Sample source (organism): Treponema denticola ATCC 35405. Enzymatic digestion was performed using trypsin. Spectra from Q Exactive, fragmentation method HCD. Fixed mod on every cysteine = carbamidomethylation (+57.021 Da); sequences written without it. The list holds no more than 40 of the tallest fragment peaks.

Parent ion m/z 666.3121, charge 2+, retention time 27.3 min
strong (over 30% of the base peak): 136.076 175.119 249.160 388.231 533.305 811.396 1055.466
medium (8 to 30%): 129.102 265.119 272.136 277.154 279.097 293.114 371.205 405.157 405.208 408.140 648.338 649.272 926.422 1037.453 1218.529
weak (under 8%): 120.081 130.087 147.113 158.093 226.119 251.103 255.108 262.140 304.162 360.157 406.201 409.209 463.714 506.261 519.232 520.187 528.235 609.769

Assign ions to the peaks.
175.12 (y1 +R) | 304.16 (y2 +E) | 405.21 (y3 +T) | 533.31 (y4 +K) | 648.34 (y5 +D) | 811.40 (y6 +Y) | 926.42 (y7 +D) | 463.71 (y7^2+) | 1055.47 (y8 +E) | 528.24 (y8^2+) | 1218.53 (y9 +Y) | 609.77 (y9^2+) | 277.15 (b2 +IY) | 406.20 (b3 +E) | 158.09 (y1-NH3) | 1037.45 (y8-H2O) | 519.23 (y8-H2O^2+) | 249.16 (a2) | 251.10 (int. DY-CO) | 265.12 (int. YE-CO) | 279.10 (int. DY) | 293.11 (int. YE) | 408.14 (int. YED) | 136.08 (immonium Y)

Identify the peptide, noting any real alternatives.
IYEDYDKTER, very strong

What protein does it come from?
Lysine--tRNA ligase (lysS, Q73JY6), residues 334 to 343.

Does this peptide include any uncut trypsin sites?
The number of missed sites is 1: after K7.

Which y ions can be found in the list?
y1, y2, y3, y4, y5, y6, y7, y8 and y9.